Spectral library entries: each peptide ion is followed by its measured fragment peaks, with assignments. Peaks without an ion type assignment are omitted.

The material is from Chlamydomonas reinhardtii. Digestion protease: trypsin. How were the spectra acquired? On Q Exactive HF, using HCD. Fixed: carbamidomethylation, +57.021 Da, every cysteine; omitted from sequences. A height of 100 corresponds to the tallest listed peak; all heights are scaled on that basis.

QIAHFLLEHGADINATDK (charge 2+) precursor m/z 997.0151
1. 147.113/88% <y1>
2. 181.109/42% <internal AH-CO>
3. 195.089/35% <internal HG>
4. 209.104/93% <internal AH>
5. 214.155/100% <a2>
6. 244.130/29% <y2-H2O>
7. 262.140/87% <y2>
8. 285.135/42% <internal HF>
9. 295.178/35% <b3-H2O>
10. 313.188/39% <b3>
11. 356.174/29% <internal AHF>
12. 363.189/82% <y3>
13. 381.151/40% <internal HGAD>
14. 422.253/33% <a4>
15. 432.238/47% <b4-H2O>
16. 433.220/92% <b4-NH3>
17. 450.250/32% <b4>
18. 548.274/28% <y5>
19. 579.298/53% <b5-H2O>
20. 580.293/63% <b5-NH3>
21. 597.321/42% <b5>
22. 657.833/42% <b12-H2O^2>
23. 658.331/62% <b12-NH3^2>
24. 693.381/62% <b6-NH3>
25. 904.440/31% <y9>
26. 935.498/40% <b8-NH3>
27. 1041.504/45% <y10>
28. 1283.647/28% <y12>
Certainty: 99%

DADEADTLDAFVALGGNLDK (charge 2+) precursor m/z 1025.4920
1. 147.113/31% <y1>
2. 159.076/71% <a2>
3. 187.071/100% <b2>
4. 201.087/16% <internal EA>
5. 201.123/25% <internal LD-CO>
6. 215.139/21% <internal TL>
7. 217.081/51% <internal DT>
8. 228.134/19% <internal NL>
9. 229.093/35% <internal GGN>
10. 229.117/15% <internal LD>
11. 245.077/81% <internal DE>
12. 262.140/38% <y2>
13. 270.109/21% <internal ADT-H2O>
14. 288.120/25% <internal ADT>
15. 298.104/17% <internal ADE-H2O>
16. 302.098/91% <b3>
17. 316.112/47% <internal ADE>
18. 318.182/19% <internal AFV>
19. 330.166/15% <internal DTL>
20. 334.141/21% <internal DAF>
21. 342.177/27% <internal LGGN>
22. 375.223/20% <y3>
23. 403.146/16% <a4>
24. 431.141/26% <b4>
25. 489.268/16% <y4>
26. 502.177/15% <b5>
27. 546.289/22% <y5>
28. 603.311/78% <y6>
29. 716.391/36% <y7>
30. 787.435/51% <y8>
31. 886.500/16% <y9>
Certainty: 99%